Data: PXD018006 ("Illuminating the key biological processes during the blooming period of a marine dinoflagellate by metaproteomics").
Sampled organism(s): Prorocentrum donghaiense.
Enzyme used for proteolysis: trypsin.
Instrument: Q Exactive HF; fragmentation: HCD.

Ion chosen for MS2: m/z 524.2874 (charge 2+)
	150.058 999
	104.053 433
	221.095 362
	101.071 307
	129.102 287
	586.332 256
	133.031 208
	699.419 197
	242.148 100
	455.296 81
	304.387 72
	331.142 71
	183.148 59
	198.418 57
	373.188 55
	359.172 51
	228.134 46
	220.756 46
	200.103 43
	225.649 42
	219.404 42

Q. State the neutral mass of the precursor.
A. Neutral mass: 1046.560 Da; formula: (m/z − 1.00728) × 2.

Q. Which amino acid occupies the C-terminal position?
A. M (methionine).

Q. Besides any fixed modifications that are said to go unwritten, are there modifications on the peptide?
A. No, there is none to report.

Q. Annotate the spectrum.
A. immonium Q 101.071, immonium M 104.053, y1 150.058, QA internal 200.103, y2 221.095, VQ internal 228.134, LQ internal 242.148, y3-H2O 331.142, VQM internal 359.172, QML internal 373.188, b4 455.296, b5 586.332, b6 699.419

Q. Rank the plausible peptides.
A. KVVQMLQAM
P(correct): 0.99
Competing matches: none

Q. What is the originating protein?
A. Peptidase M14 domain-containing protein (PCOR1329_LOCUS4079, A0ABN9PQD4, Prorocentrum cordatum), residues 82 to 90 (shared; other genes: 3).

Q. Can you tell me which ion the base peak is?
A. At m/z 150.058 the ion is y1, which denotes the last residue (M), charge 1+.

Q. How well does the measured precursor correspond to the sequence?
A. Taking 524.2881 as the calculated m/z, the error equals -1.3 ppm.

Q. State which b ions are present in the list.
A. b4, b5 and b6.